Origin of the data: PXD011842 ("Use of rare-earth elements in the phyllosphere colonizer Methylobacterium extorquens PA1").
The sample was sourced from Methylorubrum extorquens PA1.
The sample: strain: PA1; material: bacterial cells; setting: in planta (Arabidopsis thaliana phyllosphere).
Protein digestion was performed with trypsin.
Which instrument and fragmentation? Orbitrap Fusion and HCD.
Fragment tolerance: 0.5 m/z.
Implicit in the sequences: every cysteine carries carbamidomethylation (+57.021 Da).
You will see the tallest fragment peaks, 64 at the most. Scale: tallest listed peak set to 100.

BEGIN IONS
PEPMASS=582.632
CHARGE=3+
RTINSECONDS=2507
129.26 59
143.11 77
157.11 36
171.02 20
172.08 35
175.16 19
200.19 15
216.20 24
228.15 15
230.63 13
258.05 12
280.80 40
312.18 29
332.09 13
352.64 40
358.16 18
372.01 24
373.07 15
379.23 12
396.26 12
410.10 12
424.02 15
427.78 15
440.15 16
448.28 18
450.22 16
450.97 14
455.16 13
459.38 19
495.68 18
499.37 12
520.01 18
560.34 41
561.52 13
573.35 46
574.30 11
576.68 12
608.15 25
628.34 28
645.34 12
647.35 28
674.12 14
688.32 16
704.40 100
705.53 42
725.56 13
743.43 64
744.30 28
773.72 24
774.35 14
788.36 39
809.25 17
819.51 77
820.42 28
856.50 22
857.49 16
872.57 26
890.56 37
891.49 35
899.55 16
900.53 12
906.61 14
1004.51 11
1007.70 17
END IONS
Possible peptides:
1. AVSKIEDIADGSTFHR - 99%
Molecular formula: C75H120N22O26
Share of listed intensity explained: 51%
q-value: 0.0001
Order not fixed by the main ion series: A1-V2, S3-I5
Assignments:
mz,ion
704.40,y(6)+
819.51,y(7)+
143.11,a(2)+
743.43,b(7)+
705.53,y(6)+ iso1
560.34,y(4)+
280.80,y(4)++
352.64,y(6)++
788.36,y(14)++
890.56,y(8)+
157.11,y(1)-H2O+
312.18,y(2)+
628.34,b(6)+
820.42,y(7)+ iso1
647.35,y(5)+
744.30,b(7)+ iso1
856.50,b(8)+
175.16,y(1)+
459.38,y(3)+
561.52,y(4)+ iso1
576.68,precursor-H2O+++
499.37,b(5)+